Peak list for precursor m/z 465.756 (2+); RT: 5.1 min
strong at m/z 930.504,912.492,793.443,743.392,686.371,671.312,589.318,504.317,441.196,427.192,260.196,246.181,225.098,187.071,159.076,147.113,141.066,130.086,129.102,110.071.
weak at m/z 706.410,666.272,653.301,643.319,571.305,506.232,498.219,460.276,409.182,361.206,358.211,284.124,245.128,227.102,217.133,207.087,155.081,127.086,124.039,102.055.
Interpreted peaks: y1 at 147.113, y2 at 260.196, y4 at 504.317, y6 at 706.410, y7 at 793.443, b2 at 225.098, b4 at 427.192, b6 at 671.312, y1-H2O at 129.102, y1-NH3 at 130.086, b2-H2O at 207.087, b4-H2O at 409.182, b5-H2O at 506.232, b6-H2O at 653.301, a6 at 643.319, precursor at 930.504, int(PF-CO) at 217.133, int(PF) at 245.128, int(PFL) at 358.211, immonium H at 110.071
Peptide: HSTTPFLK
Confidence: high, 99%
Other candidates: nothing close
PTMs: none
Molecular formula: C43H67N11O12
Calculated mass: 929.4971 Da
Bonds covered: 5 of 7

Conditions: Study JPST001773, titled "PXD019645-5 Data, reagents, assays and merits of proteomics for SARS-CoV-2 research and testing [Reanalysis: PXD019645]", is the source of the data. Deep-scale proteomes of cell line models used in SARS-CoV-2 research (Calu-3, Caco-2, ACE2-transfected A549, Vero E6) and proteome changes upon viral infection of Vero E6 cells, reanalysed here. The proteins underwent trypsin digestion. MS used: Orbitrap Fusion Lumos.